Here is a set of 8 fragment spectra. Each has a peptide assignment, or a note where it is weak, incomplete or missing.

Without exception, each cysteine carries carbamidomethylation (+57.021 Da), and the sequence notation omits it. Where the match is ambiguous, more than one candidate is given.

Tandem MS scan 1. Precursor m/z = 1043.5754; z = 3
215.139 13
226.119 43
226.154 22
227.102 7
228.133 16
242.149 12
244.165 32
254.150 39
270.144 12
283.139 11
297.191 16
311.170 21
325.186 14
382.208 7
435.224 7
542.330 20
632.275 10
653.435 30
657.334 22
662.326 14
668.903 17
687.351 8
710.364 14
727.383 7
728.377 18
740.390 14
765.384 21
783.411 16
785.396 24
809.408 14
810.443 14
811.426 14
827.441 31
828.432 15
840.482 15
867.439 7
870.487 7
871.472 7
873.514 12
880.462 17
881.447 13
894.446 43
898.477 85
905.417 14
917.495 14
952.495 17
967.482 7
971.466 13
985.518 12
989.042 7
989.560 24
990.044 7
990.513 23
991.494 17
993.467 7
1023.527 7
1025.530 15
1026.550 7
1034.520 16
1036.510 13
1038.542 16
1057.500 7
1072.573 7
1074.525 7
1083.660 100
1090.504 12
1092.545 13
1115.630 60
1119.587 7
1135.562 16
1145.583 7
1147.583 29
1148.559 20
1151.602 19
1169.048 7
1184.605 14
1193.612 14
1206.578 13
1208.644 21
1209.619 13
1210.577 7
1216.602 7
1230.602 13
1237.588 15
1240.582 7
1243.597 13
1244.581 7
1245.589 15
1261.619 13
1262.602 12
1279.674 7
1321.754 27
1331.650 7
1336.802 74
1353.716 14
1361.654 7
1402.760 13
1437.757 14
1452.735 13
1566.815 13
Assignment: APGVGGAFAGIPGVGPFGGPQPGVPLGYPIKAPK at M+1 - fairly high, 90%
Protein match: Elastin (ELN, P15502)
Fragment assignments:
y10 1083.66
b11 898.48
y13 1336.80
y23++ 1115.63
b3 226.12
internal PGV 254.15
y2 244.17
y6 653.44
b10 785.40
b8 657.33
y2-H2O 226.15
internal PGVG 311.17
b15 1208.64
y10++ 542.33
b14 1151.60
b9 728.38
b11-H2O 880.46
y13++ 668.90
y3-H2O 297.19
b9-H2O 710.36
b4 325.19
b19 1566.82
y8 873.51
internal AGI 242.15
internal GPQ 283.14
a11 870.49
y20++ 989.04
b5 382.21

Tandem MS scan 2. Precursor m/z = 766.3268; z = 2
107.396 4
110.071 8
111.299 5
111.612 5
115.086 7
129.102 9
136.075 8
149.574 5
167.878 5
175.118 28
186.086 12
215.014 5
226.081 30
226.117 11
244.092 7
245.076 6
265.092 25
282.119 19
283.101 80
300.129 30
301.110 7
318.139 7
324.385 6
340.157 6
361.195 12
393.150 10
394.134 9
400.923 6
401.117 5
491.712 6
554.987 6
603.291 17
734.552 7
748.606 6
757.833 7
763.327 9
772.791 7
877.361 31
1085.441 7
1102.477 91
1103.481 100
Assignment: ENGQPQNCGGQWR at M+1 - fairly high, 90%
Protein match: Filaggrin-2 (FLG2, Q5D862)
Fragment assignments:
y9 13C 1103.48
y9 1102.48
b3-H2O 283.10
y7 877.36
internal NGQ 300.13
b2-H2O 226.08
y1 175.12
y5 603.29
internal GQ 186.09
y2 361.20
internal QP 226.12
y6 763.33
b3 301.11
y9-NH3 1085.44
b2 244.09
internal PQN 340.16

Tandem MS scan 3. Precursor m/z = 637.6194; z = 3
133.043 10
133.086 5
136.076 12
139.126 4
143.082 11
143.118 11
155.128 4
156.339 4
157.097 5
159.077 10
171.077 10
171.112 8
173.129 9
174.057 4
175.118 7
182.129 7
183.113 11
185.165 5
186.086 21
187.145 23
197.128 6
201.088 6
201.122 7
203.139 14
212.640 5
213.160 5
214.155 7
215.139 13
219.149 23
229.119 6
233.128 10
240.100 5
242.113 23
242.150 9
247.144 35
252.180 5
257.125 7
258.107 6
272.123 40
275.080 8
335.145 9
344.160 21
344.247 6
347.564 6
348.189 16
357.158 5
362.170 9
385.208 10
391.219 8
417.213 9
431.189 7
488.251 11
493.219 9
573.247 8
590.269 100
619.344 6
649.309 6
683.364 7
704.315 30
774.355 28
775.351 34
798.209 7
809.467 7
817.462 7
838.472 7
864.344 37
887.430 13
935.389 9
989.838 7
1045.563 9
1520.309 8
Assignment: (+43.01)-SPYTVTVGQACNPSACR - fairly high, 90%
Protein match: Filamin-A (FLNA, P21333)
Fragment assignments:
y5 590.27
y7 864.34
y6 704.32
internal PYT-H2O 344.16
Imm-Y 136.08
Imm-C(cam) 133.04
y8 935.39
y4 493.22
y2 335.15
internal PYT 362.17
y5-NH3 573.25
y1 175.12
internal GQA 257.13

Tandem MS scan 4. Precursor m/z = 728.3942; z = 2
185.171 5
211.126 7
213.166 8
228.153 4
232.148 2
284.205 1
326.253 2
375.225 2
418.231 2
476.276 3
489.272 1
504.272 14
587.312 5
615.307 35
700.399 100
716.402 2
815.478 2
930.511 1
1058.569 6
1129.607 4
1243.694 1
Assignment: VLLAGADVN(+0.98)LAWGR - low, 45%; else VLLAGADVNLAWGR at M+1 - very low, 10%; else other - low, 45%
The 1 Da shift has two readings: isotope or deamidation.
Fragment assignments (top candidate): none made

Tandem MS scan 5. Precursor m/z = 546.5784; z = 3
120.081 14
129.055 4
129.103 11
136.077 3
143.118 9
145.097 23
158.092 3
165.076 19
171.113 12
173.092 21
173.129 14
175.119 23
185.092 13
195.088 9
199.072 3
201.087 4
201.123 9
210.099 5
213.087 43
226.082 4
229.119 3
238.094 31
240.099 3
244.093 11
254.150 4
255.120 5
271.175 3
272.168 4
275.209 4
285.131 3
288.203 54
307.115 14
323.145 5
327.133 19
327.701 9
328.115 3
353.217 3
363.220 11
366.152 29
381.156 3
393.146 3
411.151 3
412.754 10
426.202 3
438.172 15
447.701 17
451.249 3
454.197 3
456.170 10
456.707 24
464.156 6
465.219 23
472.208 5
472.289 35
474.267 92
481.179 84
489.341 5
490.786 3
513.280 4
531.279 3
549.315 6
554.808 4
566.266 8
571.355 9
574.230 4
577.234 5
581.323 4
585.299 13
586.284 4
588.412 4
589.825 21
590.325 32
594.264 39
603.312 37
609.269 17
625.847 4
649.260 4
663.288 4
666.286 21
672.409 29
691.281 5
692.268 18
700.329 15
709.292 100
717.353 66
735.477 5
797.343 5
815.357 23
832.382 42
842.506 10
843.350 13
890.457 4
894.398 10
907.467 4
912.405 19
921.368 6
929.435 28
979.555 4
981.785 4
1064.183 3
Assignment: (+43.01)-GHQDLDPDNEGELR - high, 99%
Protein match: Zinc transporter ZIP10 (SLC39A10, Q9ULF5)
Fragment assignments:
b6 709.29
y4 474.27
b4 481.18
y6 717.35
y2 288.20
internal DP 213.09
y7 832.38
b5 594.26
y5 603.31
b2 238.09
b3 366.15
y8 929.44
y8-NH3++ 456.71
y8++ 465.22
y1 175.12
y7-NH3 815.36
y8-NH3 912.41
internal PDN 327.13
b6-NH3 692.27
y6-NH3 700.33
y5-H2O 585.30
internal DP-CO 185.09
internal QD 244.09
internal PDNE 456.17
internal DL-CO 201.12
a5 566.27
b8 921.37
b4-NH3 464.16
b6-H2O 691.28
a2 210.10
b5-NH3 577.23
y5-NH3 586.28
internal DPD 328.12
y1-NH3 158.09
y2-NH3 271.18
internal DL 229.12

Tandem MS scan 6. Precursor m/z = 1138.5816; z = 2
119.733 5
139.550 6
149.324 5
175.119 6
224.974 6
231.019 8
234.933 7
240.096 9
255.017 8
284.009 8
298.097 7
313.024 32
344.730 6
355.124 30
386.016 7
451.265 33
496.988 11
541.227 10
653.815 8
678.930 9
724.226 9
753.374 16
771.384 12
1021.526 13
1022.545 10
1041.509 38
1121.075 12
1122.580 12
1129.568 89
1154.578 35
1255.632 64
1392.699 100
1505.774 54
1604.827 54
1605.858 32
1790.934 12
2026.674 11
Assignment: EQDLSVVIHTLAQEFDIYR - high, 99%
Protein match: Cytosolic arginine sensor for mTORC1 subunit 1 (CASTOR1, Q8WTX7)
Fragment assignments:
y11 1392.70
p-H2O++ 1129.57
y10 1255.63
y13 1604.83
y12 1505.77
y8 1041.51
y9 1154.58
y3 451.27
b3-H2O 355.12
b7-H2O 753.37
b9 1021.53
b10 1122.58
b7 771.38
y15 1790.93
b2-H2O 240.10
y1 175.12

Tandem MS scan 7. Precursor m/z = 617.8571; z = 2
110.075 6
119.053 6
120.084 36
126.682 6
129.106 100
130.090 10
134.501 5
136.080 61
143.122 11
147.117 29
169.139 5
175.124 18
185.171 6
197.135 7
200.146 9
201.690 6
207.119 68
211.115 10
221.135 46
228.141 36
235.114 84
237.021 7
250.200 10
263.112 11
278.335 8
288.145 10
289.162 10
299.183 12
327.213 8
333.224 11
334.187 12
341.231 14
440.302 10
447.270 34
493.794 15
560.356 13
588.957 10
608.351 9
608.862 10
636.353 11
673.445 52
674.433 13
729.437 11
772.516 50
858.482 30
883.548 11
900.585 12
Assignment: YAVQ(+0.98)VLLNVSK - very low, 30%; else YAVQVLLN(+0.98)VSK - very low, 25%; else other - low, 45%
Positional isomers that this scan does not fully resolve.
Fragment assignments (top candidate):
p-H2O++ 608.86

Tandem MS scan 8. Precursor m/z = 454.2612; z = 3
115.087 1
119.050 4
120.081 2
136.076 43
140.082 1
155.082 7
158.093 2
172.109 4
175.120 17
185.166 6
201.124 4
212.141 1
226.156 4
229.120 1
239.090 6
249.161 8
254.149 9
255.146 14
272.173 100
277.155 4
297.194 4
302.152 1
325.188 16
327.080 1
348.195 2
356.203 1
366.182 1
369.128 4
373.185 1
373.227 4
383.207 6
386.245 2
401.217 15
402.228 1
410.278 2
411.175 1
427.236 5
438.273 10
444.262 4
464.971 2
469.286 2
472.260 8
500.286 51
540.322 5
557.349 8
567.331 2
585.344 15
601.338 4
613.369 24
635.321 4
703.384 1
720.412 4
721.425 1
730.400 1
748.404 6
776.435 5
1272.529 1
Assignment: FPGVAIYLVEPR - high, 99%
Protein match: DNA-directed DNA/RNA polymerase mu (POLM, Q9NP87)
Fragment assignments:
y2 272.17
y4 500.29
Imm-Y 136.08
y5 613.37
y1 175.12
internal PGVA 325.19
b4 401.22
b6 585.34
y2-NH3 255.15
internal PGVAI 438.27
b5 472.26
a6 557.35
internal IY-CO 249.16
internal PG 155.08
b4-H2O 383.21
b7 748.40
y6 776.44
a5 444.26
a4 373.23
a7 720.41
internal VE-CO 201.12
internal PGVAIY 601.34
internal IY 277.16
Imm-F 120.08
internal AIY 348.20
b6-H2O 567.33
y1-NH3 158.09
b7-H2O 730.40
internal VE 229.12
b3 302.15

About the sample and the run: The sample was sourced from Homo sapiens. Protease: trypsin. Fragmentation mode: HCD.